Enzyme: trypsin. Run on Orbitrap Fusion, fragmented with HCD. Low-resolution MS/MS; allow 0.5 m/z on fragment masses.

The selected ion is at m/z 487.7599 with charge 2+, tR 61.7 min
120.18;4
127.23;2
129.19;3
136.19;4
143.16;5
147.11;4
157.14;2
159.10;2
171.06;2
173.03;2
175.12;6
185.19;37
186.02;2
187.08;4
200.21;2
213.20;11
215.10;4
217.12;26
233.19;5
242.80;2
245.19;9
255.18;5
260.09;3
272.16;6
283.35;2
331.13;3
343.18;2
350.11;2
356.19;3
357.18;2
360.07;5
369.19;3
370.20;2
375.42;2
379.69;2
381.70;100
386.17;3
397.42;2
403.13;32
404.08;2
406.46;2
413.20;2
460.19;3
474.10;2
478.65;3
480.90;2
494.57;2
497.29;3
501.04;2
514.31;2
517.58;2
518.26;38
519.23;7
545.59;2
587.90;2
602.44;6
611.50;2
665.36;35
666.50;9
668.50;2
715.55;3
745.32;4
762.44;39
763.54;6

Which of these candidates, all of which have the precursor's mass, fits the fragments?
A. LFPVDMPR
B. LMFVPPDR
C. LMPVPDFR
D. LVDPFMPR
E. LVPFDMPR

Candidate E: LVPFDMPR.

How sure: very strong, 99%
Ion assignments:
- 175.12: y1
- 272.16: y2
- 403.13: y3
- 518.26: y4
- 665.36: y5
- 762.44: y6
- 381.70: y6^2
- 213.20: b2
- 157.14: y1-18
- 255.18: y2-17
- 386.17: y3-17
- 745.32: y6-17
- 185.19: a2
- 120.18: imm F
- 404.08: y3 13C
- 519.23: y4 13C
- 666.50: y5 13C
- 763.54: y6 13C